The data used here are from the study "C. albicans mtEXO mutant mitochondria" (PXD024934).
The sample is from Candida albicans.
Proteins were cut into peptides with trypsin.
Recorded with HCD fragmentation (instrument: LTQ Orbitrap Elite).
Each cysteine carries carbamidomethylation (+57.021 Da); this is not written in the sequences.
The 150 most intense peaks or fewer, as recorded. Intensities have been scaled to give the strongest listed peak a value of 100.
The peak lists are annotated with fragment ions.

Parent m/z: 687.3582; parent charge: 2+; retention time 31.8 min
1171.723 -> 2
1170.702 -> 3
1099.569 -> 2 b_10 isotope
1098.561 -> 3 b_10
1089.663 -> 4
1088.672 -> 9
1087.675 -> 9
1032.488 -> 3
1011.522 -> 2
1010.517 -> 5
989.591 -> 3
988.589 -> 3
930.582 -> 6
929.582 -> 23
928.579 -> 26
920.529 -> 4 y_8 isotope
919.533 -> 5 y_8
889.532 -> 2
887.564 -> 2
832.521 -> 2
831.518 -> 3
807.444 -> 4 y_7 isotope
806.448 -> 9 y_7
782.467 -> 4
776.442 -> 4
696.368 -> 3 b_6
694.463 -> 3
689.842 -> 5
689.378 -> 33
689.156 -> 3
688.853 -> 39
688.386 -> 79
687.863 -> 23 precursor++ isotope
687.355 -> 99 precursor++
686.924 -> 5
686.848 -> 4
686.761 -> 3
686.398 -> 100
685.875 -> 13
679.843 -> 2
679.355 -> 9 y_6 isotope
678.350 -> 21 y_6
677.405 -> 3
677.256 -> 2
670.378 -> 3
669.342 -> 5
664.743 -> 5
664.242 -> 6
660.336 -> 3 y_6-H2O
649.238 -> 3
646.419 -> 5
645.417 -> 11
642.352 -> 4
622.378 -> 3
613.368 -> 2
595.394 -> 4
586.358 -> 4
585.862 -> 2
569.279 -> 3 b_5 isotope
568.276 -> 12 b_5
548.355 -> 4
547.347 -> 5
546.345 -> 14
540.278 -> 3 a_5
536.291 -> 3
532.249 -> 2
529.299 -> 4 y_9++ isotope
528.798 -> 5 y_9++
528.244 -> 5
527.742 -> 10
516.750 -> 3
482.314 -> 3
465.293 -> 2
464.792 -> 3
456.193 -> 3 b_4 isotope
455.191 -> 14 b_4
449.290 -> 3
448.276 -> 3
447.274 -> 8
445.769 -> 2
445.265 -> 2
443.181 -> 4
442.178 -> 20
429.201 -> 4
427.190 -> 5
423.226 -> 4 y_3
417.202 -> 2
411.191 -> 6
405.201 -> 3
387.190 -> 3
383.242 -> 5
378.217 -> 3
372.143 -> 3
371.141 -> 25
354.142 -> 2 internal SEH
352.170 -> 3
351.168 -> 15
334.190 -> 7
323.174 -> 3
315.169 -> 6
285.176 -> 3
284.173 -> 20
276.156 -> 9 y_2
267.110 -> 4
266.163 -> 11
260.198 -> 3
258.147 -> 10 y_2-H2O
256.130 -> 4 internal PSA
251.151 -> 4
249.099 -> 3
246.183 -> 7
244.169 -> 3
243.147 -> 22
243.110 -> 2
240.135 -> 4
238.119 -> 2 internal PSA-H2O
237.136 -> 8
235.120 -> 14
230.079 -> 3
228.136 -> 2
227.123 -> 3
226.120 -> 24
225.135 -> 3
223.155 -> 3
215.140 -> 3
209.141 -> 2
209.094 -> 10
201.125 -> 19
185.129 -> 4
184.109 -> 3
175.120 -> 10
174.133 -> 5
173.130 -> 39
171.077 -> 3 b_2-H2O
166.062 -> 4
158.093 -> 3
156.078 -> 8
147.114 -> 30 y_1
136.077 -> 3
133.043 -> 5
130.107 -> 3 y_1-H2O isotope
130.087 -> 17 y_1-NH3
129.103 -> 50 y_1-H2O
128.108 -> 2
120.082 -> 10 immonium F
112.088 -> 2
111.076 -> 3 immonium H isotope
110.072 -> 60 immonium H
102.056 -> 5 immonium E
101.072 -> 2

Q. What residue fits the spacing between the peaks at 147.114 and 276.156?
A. The gap equals 129.042 and corresponds to glutamate (E), which has a residue mass of 129.043.

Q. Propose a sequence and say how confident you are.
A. TSEHLKPSAFEK (confidence 0.99)
Apparently also in the isolation window: SINKPHVLVVHK/2 at m/z 685.92, with 201.125 [b_2] | 284.173 [y_2] | 315.169 [b_3] | 383.242 [y_3] | 482.314 [y_4] | 595.394 [y_5] | 694.463 [y_6] | 776.442 [b_7] | 831.518 [y_7] | 889.532 [b_8] | 928.579 [y_8] | 1087.675 [b_10]